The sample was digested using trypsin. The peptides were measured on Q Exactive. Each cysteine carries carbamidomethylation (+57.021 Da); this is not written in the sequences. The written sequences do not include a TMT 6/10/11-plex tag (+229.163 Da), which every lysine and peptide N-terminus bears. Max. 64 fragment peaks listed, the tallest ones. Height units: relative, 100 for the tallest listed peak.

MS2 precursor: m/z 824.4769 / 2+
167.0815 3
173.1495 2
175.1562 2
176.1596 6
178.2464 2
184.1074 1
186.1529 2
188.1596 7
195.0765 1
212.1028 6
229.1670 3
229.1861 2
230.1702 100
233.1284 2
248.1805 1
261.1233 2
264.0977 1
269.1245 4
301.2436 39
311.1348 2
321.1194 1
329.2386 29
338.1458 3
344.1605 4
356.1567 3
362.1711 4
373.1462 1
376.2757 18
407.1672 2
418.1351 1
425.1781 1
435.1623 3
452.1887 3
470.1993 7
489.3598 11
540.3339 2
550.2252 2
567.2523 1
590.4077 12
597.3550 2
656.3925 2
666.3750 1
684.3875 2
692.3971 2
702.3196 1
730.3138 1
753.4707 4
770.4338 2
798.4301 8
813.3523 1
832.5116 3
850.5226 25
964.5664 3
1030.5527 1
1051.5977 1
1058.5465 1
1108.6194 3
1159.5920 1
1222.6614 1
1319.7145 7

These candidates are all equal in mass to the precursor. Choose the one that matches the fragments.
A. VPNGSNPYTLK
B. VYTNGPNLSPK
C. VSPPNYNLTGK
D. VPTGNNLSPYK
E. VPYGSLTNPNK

Option A, VPNGSNPYTLK. Matched ions (b and y): 17 for A, 3 for B, 3 for C, 4 for D and 4 for E.

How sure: very strong, 99%
Interpreted peaks: 376.28 (y1+); 489.36 (y2+); 590.41 (y3+); 753.47 (y4+); 850.52 (y5+); 964.57 (y6+); 1051.60 (y7+); 1108.62 (y8+); 1222.66 (y9+); 1319.71 (y10+); 329.24 (b1+); 540.33 (b3+); 597.36 (b4+); 684.39 (b5+); 798.43 (b6+); 1058.55 (b8+); 1159.59 (b9+); 832.51 (y5-H2O+); 666.38 (b5-H2O+); 301.24 (a1+); 656.39 (a5+); 770.43 (a6+); 1030.55 (a8+); 184.11 (internal PN-CO); 212.10 (internal PN); 233.13 (internal PY-CO); 261.12 (internal PY); 269.12 (internal PNG); 344.16 (internal PYT-H2O); 356.16 (internal PNGS); 362.17 (internal PYT); 373.15 (internal NGSN); 470.20 (internal PNGSN); 567.25 (internal PNGSNP); 230.17 (whole tag)